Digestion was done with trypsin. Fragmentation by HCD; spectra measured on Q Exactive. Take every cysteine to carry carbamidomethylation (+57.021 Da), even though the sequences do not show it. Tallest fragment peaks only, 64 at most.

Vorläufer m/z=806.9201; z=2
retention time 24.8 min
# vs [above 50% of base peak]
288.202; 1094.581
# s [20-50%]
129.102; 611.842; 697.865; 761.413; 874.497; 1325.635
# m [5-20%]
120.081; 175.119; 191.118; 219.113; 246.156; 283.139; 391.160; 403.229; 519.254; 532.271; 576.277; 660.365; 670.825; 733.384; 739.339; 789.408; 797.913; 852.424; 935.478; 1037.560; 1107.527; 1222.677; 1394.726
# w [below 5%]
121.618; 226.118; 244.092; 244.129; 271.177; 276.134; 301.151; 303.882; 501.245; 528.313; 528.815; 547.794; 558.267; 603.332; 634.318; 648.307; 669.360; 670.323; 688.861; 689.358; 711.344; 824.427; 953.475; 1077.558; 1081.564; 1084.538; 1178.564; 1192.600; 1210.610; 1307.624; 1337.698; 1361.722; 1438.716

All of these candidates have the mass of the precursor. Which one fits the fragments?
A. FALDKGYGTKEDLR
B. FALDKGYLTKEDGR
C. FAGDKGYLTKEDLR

C = FAGDKGYLTKEDLR.

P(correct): 0.99
Assignments: 120.081 [imm F] | 175.119 [y1] | 191.118 [a2] | 219.113 [b2] | 244.092 [int. AGD] | 244.129 [int. DK] | 271.177 [y2-NH3] | 276.134 [b3] | 288.202 [y2] | 301.151 [int. GDK] | 391.160 [b4] | 403.229 [y3] | 501.245 [b5-H2O] | 519.254 [b5] | 532.271 [y4] | 547.794 [y9^2] | 558.267 [b6-H2O] | 576.277 [b6] | 603.332 [y10-NH3^2] | 611.842 [y10^2] | 660.365 [y5] | 669.360 [y11^2] | 688.861 [y12-H2O^2] | 689.358 [y12-NH3^2] | 697.865 [y12^2] | 711.344 [b13-NH3^2] | 733.384 [y13^2] | 739.339 [b7] | 761.413 [y6] | 797.913 [precursor-H2O^2] | 824.427 [a8] | 852.424 [b8] | 874.497 [y7] | 953.475 [b9] | 1037.560 [y8] | 1077.558 [y9-NH3] | 1081.564 [b10] | 1094.581 [y9] | 1192.600 [b11-H2O] | 1210.610 [b11] | 1222.677 [y10] | 1307.624 [b12-H2O] | 1325.635 [b12] | 1337.698 [y11] | 1394.726 [y12] | 1438.716 [b13]